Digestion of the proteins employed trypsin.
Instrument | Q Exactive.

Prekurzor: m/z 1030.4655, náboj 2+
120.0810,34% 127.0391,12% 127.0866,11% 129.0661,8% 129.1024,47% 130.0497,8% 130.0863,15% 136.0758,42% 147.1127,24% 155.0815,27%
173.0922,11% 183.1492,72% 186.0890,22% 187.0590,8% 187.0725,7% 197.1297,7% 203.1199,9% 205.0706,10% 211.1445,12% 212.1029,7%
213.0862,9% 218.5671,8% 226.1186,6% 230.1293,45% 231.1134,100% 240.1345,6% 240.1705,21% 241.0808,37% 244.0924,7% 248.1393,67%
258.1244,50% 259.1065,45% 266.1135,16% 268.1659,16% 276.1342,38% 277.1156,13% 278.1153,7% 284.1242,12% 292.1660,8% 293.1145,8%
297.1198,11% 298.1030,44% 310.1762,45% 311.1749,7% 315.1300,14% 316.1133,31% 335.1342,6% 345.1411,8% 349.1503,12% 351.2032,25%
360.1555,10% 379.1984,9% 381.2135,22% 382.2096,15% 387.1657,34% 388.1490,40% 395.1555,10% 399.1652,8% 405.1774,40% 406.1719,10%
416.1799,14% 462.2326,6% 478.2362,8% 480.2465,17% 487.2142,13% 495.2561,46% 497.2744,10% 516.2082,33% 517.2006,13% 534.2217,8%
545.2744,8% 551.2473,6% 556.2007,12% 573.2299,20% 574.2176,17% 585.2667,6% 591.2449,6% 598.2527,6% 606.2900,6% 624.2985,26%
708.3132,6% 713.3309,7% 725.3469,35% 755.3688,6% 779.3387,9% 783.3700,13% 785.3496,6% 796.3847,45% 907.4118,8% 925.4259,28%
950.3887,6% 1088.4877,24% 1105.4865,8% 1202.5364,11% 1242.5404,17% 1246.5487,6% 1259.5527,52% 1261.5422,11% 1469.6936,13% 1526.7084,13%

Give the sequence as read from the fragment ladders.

Precursor (2+) at m/z 1030.4655: neutral mass 2058.916 Da.

y ladder, read from the C-terminal end, beginning with water plus a proton (19.018):
y1 147.1127: +128.0949 = K
y2 310.1762: +163.0635 = Y
y3 381.2135: +71.0373 = A
y4 495.2561: +114.0426 = N
y5 624.2985: +129.0424 = E
y6 725.3469: +101.0484 = T
y7 796.3847: +71.0378 = A
y8 925.4259: +129.0412 = E
y9 1088.4877: +163.0618 = Y
y10 1202.5364: +114.0487 = N
y11 1259.5527: +57.0163 = G
y13 1469.6936: +210.1409 = tentatively L/I + P, order unknown
y14 1526.7084: +57.0148 = G
Gap between the last y ion and the whole peptide (MH+): 533.22 = a gap, not read here

The b-ion series, read from the N-terminus, with a start of 1.007 (one proton):
b2 276.1342: +275.1269 = tentatively F + Q, or K + M(+15.99), order unknown
b3 405.1774: +129.0432 = E
b4 534.2217: +129.0443 = E
b5 591.2449: +57.0232 = G

Partial sequence: {275.1269}EEG{210.1409}GNYEATENAYK.

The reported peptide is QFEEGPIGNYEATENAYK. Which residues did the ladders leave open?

275.1269: QF, 275.127 by calculation
210.1409: PI, 210.137 by calculation
Calculated mass 2058.917 Da; observed 2058.916 Da.

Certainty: 99%
Labelled peaks:
120.0810  immonium F
127.0866  int(GP-CO)
129.1024  y1-H2O
130.0863  y1-NH3
136.0758  immonium Y
147.1127  y1
155.0815  int(GP)
173.0922  int(AT)
183.1492  int(PI-CO)
186.0890  int(NA)
187.0725  int(EG)
211.1445  int(PI)
244.0924  int(EN)
248.1393  a2
258.1244  b2-H2O
259.1065  b2-NH3
266.1135  int(EGP-H2O)
268.1659  int(GPI)
276.1342  b2
278.1153  int(NY)
284.1242  int(EGP)
292.1660  y2-H2O
293.1145  int(YE)
297.1198  int(ENA-H2O)
298.1030  int(EEG-H2O)
310.1762  y2
315.1300  int(ENA)
316.1133  int(EEG)
335.1342  int(GNY)
345.1411  int(TEN)
349.1503  int(NAY)
381.2135  y3
382.2096  int(PIGN)
387.1657  b3-H2O
388.1490  b3-NH3
405.1774  b3
416.1799  int(ATEN)
495.2561  y4
516.2082  b4-H2O
534.2217  b4
545.2744  int(PIGNY)
573.2299  b5-H2O
574.2176  b5-NH3
591.2449  b5
606.2900  y5-H2O
624.2985  y5
708.3132  y6-NH3
725.3469  y6
783.3700  b7-H2O
796.3847  y7
907.4118  y8-H2O
925.4259  y8
1088.4877  y9
1202.5364  y10
1246.5487  b11-H2O
1259.5527  y11
1469.6936  y13
1526.7084  y14